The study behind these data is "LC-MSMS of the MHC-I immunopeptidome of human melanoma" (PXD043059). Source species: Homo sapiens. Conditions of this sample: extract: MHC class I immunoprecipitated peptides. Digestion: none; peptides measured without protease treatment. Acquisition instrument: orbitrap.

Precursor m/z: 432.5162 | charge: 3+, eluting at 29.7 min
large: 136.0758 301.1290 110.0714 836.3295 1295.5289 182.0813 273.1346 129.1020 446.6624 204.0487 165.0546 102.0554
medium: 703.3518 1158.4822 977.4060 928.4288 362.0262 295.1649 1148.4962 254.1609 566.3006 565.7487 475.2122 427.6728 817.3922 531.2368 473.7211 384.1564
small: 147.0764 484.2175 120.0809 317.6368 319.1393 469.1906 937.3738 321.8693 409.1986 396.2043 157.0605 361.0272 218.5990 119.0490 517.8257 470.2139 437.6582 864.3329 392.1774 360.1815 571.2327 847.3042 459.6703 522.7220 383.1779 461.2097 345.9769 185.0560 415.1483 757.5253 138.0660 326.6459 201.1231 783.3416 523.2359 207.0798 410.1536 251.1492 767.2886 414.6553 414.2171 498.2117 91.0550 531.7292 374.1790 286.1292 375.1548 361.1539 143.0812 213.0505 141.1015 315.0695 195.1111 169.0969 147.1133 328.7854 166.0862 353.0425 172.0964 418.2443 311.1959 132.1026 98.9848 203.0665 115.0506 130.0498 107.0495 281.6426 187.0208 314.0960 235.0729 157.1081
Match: M[Oxidation]SDENHRDIY, probability 0.99
Mods: oxidation on M1; Molecular formula: C52H78N16O21S; Precursor error: +1.5 ppm; Matched intensity: 42%; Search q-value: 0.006; Source protein: DDB1- and CUL4-associated factor 15 (DCAF15, Q66K64); Organism: Homo sapiens; Order not shown by the fragments: R7-D8
What each peak is: {"imm E": 102.06, "imm H": 110.07, "imm Y": 136.08, "y1": 182.08, "a2": 207.08, "b2": 235.07, "y2": 295.16, "y3-18": 392.18, "y6(2+)": 409.20, "b4-64": 415.15, "y7(2+)": 473.72, "y8-17(2+)": 522.72, "internal NHRD": 523.24, "y8(2+)": 531.24, "y9-18(2+)": 565.75, "y4": 566.30, "y5": 703.35, "y6": 817.39, "y7-18": 928.43, "b8-64": 937.37, "y9": 1148.50, "prec": 1295.53}